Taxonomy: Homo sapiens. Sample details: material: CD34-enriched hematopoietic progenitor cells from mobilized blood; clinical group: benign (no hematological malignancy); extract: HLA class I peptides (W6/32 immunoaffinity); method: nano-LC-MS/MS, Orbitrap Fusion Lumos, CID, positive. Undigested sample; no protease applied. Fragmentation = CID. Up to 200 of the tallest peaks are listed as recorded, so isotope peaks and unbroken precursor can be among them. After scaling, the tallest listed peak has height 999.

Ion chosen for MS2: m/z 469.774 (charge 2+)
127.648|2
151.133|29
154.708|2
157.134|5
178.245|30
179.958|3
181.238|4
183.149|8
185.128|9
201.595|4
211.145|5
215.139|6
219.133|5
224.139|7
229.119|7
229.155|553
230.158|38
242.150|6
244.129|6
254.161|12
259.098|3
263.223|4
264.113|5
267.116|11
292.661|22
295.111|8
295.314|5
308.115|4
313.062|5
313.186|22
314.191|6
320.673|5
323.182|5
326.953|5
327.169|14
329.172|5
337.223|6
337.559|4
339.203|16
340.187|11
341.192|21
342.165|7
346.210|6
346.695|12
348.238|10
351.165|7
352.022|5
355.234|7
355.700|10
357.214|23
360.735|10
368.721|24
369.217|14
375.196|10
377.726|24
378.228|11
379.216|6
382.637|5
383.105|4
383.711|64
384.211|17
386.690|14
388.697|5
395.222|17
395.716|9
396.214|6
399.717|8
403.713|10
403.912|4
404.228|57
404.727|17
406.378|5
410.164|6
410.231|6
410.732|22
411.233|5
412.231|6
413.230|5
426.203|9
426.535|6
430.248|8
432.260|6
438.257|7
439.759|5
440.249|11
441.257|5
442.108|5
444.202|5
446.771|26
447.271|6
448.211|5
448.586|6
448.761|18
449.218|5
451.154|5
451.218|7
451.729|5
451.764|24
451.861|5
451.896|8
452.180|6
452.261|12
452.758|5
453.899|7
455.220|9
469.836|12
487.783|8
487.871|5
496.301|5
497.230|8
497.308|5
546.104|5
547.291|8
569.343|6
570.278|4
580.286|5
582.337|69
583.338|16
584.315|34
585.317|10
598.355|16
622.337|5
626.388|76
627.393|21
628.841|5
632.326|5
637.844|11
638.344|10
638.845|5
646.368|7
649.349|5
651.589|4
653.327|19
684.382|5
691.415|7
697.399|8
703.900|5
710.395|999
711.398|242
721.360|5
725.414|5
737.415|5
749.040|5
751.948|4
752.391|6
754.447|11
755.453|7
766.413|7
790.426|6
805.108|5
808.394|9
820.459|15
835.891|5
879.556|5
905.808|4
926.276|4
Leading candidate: SPRAGLQPL
Reliability: 0.99
Modified residues: none
Theoretical neutral mass: 937.5345 Da
Matched intensity: 66%
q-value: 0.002
Observed mass: 937.533 Da
Stretches of unproven order: S1-P2, G5-L6
Fragment assignments:
ion	m/z
y2-H2O	211.145
y2	229.155
y2 isotope	230.158
int LQ	242.150
int PR	254.161
b3-H2O	323.182
y3-H2O	339.203
y3-NH3	340.187
b3	341.192
b7-H2O^2	346.695
b7^2	355.700
y3	357.214
y7-NH3^2	369.217
y7^2	377.726
y7^2 isotope	378.228
b8-H2O^2	395.222
b8-NH3^2	395.716
b8-NH3^2 isotope	396.214
b8^2	404.228
b8^2 isotope	404.727
b4	412.231
b6	582.337
b6 isotope	583.338
y6	598.355
b7	710.395
b7 isotope	711.398
y7	754.447
y7 isotope	755.453
b8-NH3	790.426